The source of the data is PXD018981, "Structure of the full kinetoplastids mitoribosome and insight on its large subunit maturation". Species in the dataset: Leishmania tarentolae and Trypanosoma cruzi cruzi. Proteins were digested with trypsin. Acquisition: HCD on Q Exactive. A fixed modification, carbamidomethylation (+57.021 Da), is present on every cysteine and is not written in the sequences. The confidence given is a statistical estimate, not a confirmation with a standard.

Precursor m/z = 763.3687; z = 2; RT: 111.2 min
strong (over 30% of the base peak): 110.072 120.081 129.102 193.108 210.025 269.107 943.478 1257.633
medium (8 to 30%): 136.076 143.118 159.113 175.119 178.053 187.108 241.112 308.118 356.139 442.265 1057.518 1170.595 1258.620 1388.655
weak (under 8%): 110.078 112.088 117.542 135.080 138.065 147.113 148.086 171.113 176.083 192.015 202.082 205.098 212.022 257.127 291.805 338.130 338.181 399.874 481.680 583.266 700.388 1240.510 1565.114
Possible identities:
1. HMSLNPTMYLYR: 99%
Mods: none
Calculated mass: 1524.7217 Da
Precursor mass error: +0.7 ppm
Cleavages seen: 7 of 11
From protein: Uncharacterized protein (LtaPh_2214500, A0A640KHV4)
Location: 25-36
Order taken from the database: P6-L10
Fragment ions:
175.119,y1
338.181,y2
943.478,y7
1057.518,y8
1170.595,y9
1257.633,y10
1388.655,y11
269.107,b2
356.139,b3
583.266,b5
338.130,b3-H2O
241.112,a2
110.072,Imm-H
112.088,Imm-R-NH3
136.076,Imm-Y